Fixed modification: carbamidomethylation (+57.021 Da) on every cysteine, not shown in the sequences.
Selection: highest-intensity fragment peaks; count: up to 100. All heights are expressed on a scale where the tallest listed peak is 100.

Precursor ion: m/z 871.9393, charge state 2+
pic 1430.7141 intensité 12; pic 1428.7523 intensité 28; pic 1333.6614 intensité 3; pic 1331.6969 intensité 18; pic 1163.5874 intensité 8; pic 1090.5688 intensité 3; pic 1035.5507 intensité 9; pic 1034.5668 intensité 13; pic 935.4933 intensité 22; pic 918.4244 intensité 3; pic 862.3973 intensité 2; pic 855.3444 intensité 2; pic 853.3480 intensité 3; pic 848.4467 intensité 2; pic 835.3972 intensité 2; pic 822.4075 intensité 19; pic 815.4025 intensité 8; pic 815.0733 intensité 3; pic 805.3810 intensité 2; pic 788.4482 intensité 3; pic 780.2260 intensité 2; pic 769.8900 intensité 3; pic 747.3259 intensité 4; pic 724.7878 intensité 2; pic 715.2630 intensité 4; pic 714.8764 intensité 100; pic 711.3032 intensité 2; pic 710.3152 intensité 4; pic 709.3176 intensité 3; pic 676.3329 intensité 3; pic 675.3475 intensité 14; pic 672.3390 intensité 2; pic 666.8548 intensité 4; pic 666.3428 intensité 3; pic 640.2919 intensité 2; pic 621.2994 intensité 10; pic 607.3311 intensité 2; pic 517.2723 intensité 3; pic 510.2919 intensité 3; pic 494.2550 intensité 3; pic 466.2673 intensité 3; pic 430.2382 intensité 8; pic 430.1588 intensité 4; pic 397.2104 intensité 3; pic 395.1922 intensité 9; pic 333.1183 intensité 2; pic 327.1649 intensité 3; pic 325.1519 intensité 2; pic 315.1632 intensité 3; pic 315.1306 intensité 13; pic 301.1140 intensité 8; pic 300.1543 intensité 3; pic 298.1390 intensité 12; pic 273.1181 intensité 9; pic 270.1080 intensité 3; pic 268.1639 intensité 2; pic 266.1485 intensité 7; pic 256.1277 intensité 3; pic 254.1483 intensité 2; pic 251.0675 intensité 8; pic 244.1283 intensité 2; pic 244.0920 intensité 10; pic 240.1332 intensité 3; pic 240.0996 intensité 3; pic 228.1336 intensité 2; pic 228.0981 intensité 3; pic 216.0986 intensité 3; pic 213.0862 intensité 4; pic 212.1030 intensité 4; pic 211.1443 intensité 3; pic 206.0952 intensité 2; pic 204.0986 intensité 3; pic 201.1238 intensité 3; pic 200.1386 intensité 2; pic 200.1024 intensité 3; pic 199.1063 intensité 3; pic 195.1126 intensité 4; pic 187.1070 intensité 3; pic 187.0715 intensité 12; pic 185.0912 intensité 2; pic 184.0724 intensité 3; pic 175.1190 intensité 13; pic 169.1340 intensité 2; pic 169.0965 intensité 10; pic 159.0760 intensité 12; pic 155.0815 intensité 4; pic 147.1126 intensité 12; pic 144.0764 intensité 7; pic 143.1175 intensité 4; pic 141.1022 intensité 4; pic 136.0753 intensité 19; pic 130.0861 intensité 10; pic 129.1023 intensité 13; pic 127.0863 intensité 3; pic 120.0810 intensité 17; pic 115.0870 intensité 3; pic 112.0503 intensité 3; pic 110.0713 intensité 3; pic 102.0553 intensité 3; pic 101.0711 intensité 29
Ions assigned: immonium Q 101.07, immonium E 102.06, immonium F 120.08, int(PG-CO) 127.09, int(PA-CO) 141.10, int(PG) 155.08, a2 159.08, int(PA) 169.10, y1 175.12, int(SP) 185.09, b2 187.07, int(PP) 195.11, int(AQ) 200.10, int(PGT) 256.13, int(PPA) 266.15, int(PAE) 298.14, int(AEV) 300.15, b3 315.13, int(PPAE) 395.19, int(PAEV) 397.21, y4 430.24, int(PAEVL) 510.29, y5 517.27, y13^2 666.34, y7 675.35, b7 709.32, y14^2 714.88, y15-H2O^2 769.89, y8-NH3 805.38, y8 822.41, y9 935.49, y10 1034.57, y13 1331.70, y14 1428.75
Leading candidate: DAQPPAEVLFGTSPGTR [almost certain, 99%]
Mods: none; Error: +0.3 ppm; Explained intensity: 58%; Bonds covered: 10 of 16; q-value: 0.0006; Organism: Chlorella vulgaris

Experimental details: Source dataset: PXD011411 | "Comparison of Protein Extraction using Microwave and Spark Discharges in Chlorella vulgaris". The sample was sourced from Chlorella vulgaris. Experimental condition: material: whole cells; treatment: spark discharge; extract: pellet; time: directly processed. Digestion protease: trypsin. Note that the data were acquired on Q Exactive with HCD fragmentation.